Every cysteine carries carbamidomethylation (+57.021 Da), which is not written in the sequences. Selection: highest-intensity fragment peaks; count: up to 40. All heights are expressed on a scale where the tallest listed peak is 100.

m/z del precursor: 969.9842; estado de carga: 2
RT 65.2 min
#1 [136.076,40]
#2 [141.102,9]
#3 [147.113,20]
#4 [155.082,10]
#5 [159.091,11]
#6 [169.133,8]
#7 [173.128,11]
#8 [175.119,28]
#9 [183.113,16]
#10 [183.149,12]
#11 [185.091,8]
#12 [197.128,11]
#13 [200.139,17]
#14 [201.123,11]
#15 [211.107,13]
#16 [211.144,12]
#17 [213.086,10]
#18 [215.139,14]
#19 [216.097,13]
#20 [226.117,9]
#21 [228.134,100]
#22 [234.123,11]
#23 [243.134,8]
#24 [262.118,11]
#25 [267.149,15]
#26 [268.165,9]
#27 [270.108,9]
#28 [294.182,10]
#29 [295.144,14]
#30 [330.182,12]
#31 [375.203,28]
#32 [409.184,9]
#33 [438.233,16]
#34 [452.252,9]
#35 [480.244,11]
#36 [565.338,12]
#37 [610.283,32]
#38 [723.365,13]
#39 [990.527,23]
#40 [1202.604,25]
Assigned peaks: 228.134 (b2), 610.283 (y6), 375.203 (b3), 1202.604 (y12), 990.527 (y10), 147.113 (y1), 200.139 (a2), 438.233 (y4), 267.149 (int. FF-CO), 295.144 (int. FF), 216.097 (int. SQ), 723.365 (y7), 211.107 (b2-NH3), 183.149 (int. PL-CO), 211.144 (int. PL), 480.244 (int. PDGPL), 234.123 (int. NF-CO), 262.118 (int. NF), 294.182 (y2), 155.082 (int. GP), 213.086 (int. PD), 409.184 (int. NFF), 226.117 (int. QP), 270.108 (int. PDG), 268.165 (int. GPL), 185.091 (int. PD-CO)
Top hit: LNFFSQPDGPLIGN[Deamidated]GSFK
Confidence in the match: 0.70
Close rivals: LNFFSQPDGPLLGN[Deamidated]GSFK (prob. 0.25)
Observed mass: 1937.954 Da

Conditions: Proteolytic enzyme: trypsin. Frag. method: HCD.